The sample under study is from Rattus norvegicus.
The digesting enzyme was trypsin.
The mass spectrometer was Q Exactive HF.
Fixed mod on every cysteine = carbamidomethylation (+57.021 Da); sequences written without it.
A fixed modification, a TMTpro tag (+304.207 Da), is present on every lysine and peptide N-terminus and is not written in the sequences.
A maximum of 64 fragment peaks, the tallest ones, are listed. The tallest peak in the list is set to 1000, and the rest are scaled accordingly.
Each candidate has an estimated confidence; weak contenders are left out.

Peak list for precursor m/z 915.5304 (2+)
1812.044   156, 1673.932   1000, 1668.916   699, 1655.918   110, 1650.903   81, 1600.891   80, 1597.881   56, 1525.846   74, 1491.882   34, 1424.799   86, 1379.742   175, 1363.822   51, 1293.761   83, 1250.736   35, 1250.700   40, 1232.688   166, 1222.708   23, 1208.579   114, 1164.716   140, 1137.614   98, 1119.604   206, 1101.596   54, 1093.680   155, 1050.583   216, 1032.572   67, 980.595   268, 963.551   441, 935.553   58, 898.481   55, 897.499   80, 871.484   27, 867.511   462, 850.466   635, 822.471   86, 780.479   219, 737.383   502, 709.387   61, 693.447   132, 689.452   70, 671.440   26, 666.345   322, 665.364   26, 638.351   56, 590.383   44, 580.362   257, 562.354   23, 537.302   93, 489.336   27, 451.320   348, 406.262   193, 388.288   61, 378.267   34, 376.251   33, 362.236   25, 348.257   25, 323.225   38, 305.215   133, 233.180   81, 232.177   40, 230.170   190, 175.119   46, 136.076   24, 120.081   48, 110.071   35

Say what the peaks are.
* 451.320 = y1
* 580.362 = y2
* 693.447 = y3
* 780.479 = y4
* 867.511 = y5
* 980.595 = y6
* 1093.680 = y7
* 1164.716 = y8
* 1293.761 = y9
* 1424.799 = y10
* 406.262 = b1
* 537.302 = b2
* 666.345 = b3
* 737.383 = b4
* 850.466 = b5
* 963.551 = b6
* 1050.583 = b7
* 1137.614 = b8
* 1250.700 = b9
* 1379.742 = b10
* 562.354 = y2-H2O
* 1032.572 = b7-H2O
* 1119.604 = b8-H2O
* 1232.688 = b9-H2O
* 378.267 = a1
* 638.351 = a3
* 709.387 = a4
* 822.471 = a5
* 935.553 = a6
* 1222.708 = a9
* 305.215 = intact tag

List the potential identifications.
TMEALLSSIEK [very high, 99%]

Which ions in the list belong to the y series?
y1, y2, y3, y4, y5, y6, y7, y8, y9 and y10.